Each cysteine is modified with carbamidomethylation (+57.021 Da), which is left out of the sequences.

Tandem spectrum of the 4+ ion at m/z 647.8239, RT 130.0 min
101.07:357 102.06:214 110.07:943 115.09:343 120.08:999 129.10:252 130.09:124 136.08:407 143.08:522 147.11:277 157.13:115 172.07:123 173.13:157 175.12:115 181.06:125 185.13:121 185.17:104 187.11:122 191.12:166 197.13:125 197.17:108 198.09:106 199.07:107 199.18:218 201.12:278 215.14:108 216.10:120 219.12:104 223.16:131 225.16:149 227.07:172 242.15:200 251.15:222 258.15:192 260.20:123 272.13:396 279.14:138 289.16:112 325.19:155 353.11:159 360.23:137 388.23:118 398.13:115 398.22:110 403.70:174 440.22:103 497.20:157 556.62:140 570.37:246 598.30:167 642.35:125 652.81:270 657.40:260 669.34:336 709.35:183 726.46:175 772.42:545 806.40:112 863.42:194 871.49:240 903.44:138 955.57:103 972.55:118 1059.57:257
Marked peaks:
  279.14 y2
  598.30 y4
  669.34 y5
  806.40 y6
  403.70 y6++
  863.42 y7
  652.81 y12++
  709.35 y13++
  556.62 y15+++
  227.07 b2-NH3
  398.13 b4-NH3
  497.20 b5-NH3
  903.44 b8-H2O
  101.07 a1
  216.10 a2
  398.22 int. FLH
  110.07 immonium H
  120.08 immonium F
  136.08 immonium Y
Best candidate: QDGNVFFLHLLGPDTAGHAYRPY (prob. 90%)
Formula: C120H170N32O33; Calculated monoisotopic mass: 2587.2608 Da; Explained intensity: 39%; Cleavages seen: 8 of 22; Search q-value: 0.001; Species: Candida albicans; Neutral mass: 2587.266 Da; Peptide ends: one end was not made by the enzyme; Stretches of unproven order: Q1-L8, H9-L10, G12-A16, Y20-R21, P22-Y23

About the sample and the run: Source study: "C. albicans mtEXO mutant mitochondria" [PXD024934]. Source organism: Candida albicans. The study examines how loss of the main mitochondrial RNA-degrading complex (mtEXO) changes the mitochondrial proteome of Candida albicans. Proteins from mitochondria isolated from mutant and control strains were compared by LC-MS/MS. Sample details: material: isolated mitochondria; extract: FASP trypsin digest. The proteins were cleaved with trypsin. Setup: LTQ Orbitrap Elite, HCD.